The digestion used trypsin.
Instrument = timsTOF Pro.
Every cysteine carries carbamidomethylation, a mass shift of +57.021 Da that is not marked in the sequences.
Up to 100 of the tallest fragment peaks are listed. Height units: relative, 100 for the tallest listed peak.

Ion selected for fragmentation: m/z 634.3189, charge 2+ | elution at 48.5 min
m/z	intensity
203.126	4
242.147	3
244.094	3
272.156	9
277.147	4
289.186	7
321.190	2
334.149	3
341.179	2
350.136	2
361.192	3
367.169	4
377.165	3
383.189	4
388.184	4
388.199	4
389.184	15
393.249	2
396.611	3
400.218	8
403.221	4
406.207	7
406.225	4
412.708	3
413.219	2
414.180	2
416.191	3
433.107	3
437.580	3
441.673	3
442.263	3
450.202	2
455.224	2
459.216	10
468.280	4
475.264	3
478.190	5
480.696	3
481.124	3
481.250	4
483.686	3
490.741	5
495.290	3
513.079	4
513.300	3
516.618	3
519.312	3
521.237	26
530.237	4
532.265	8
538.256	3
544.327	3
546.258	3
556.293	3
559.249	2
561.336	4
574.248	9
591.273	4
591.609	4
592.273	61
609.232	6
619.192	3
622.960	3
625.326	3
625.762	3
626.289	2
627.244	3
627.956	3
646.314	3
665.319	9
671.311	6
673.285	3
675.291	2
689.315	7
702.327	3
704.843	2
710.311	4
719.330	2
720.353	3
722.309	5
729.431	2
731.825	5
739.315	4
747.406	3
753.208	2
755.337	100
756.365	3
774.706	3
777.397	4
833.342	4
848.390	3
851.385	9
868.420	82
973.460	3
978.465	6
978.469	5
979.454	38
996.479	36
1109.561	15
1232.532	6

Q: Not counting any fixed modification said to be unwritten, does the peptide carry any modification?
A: None to report.

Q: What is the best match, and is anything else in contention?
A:
- SALQLYADQMK: 0.99

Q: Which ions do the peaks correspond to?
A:
| m/z | ion |
|---|---|
| 242.147 | LQ internal |
| 244.094 | DQ internal |
| 272.156 | b3 |
| 350.136 | YAD internal |
| 383.189 | b4-NH3 |
| 388.199 | y3-H2O |
| 389.184 | y3-NH3 |
| 400.218 | b4 |
| 406.207 | y3 |
| 478.190 | YADQ internal |
| 495.290 | b5-H2O |
| 513.300 | b5 |
| 521.237 | y4 |
| 592.273 | y5 |
| 747.406 | b7 |
| 755.337 | y6 |
| 868.420 | y7 |
| 973.460 | b9-NH3 |
| 978.469 | y8-H2O |
| 979.454 | y8-NH3 |
| 996.479 | y8 |
| 1109.561 | y9 |

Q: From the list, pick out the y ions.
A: y3, y4, y5, y6, y7, y8 and y9.

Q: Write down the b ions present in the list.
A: b3, b4, b5 and b7.

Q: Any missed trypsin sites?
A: None.

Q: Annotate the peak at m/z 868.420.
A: The signal at m/z 868.420 corresponds to y7, namely the last 7 residues (LYADQMK), charge 1+.